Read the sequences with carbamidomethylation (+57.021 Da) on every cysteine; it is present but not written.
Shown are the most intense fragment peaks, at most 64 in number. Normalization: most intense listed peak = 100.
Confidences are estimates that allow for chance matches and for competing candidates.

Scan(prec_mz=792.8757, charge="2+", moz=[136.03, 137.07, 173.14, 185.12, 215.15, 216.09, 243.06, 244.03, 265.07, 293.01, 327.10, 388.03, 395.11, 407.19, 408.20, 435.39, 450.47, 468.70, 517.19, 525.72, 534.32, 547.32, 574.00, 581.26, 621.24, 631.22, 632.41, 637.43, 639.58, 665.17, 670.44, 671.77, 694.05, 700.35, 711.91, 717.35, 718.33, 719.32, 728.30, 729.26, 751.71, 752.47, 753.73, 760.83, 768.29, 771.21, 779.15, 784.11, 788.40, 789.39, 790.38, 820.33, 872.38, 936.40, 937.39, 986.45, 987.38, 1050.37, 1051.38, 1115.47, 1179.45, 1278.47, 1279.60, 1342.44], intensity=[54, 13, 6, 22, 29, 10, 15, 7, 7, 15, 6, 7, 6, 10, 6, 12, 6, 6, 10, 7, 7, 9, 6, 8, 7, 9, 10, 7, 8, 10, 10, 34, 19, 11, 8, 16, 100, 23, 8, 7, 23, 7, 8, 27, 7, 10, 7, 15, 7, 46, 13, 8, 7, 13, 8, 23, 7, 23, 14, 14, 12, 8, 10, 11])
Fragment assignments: Imm-Y at 136.03, y1 at 185.12, a2 at 215.15, b2 at 243.06, b3-H2O at 388.03, y7(2+) at 395.11, y3 at 435.39, y8(2+) at 468.70, b4-H2O at 517.19, y9(2+) at 525.72, y4-NH3 at 547.32, y10-H2O(2+) at 581.26, b5-H2O at 631.22, y11(2+) at 671.77, y6-H2O at 700.35, y6 at 718.33, y6 13C at 719.32, y12(2+) at 728.30, a6 at 768.29, b6-NH3 at 779.15, p-H2O(2+) at 784.11, y7 at 789.39, y7 13C at 790.38, y8 at 936.40, y8 13C at 937.39, y9 at 1050.37, y9 13C at 1051.38, y10 at 1179.45, y11 at 1342.44
Likeliest peptide: EIYENM(ox)APGENK(+8)R(+10)
Confidence in the match: near certain
Close rivals: none close
Modifications: oxidation on M6, a heavy SILAC label on K12 and a heavy SILAC label on R13
Molecular formula: C53[13C]12H103N13[15N]6O24S
Monoisotopic mass: 1583.7369 Da
Error: -0.0 ppm
Neutral mass: 1583.737 Da
Order taken from the database: P8-E10, N11-K12

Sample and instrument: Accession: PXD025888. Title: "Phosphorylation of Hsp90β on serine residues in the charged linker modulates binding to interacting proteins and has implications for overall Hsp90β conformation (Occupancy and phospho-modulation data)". Origin (species): Homo sapiens. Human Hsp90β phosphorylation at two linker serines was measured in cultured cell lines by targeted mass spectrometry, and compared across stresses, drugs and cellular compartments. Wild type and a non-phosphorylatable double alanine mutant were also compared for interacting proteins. Mass spectrometer: Orbitrap Fusion. Fragment tolerance: 0.5 m/z.